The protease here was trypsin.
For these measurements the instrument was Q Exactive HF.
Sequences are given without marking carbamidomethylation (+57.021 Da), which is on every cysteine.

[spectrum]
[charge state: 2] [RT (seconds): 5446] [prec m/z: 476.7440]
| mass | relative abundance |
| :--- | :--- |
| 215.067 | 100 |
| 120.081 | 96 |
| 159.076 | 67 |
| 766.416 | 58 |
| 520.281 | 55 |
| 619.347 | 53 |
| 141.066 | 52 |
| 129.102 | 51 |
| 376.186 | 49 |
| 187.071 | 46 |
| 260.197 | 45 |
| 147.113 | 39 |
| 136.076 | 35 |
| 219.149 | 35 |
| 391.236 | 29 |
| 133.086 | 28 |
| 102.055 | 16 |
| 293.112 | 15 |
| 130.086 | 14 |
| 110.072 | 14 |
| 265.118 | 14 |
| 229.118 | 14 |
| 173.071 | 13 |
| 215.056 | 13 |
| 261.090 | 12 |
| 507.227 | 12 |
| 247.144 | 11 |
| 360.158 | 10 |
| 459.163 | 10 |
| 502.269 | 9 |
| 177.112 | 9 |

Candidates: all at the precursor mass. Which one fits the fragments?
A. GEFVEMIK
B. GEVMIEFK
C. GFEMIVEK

A

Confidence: firm, 99%
Peak annotations: y1 (147.113) | y2 (260.197) | y3 (391.236) | y4 (520.281) | y5 (619.347) | y6 (766.416) | b2 (187.071) | y1-H2O (129.102) | y1-NH3 (130.086) | y4-H2O (502.269) | a2 (159.076) | FV-CO internal (219.149) | VE internal (229.118) | FV internal (247.144) | EM internal (261.090) | VEM internal (360.158) | EFV internal (376.186) | FVEM internal (507.227) | immonium E (102.055) | immonium F (120.081)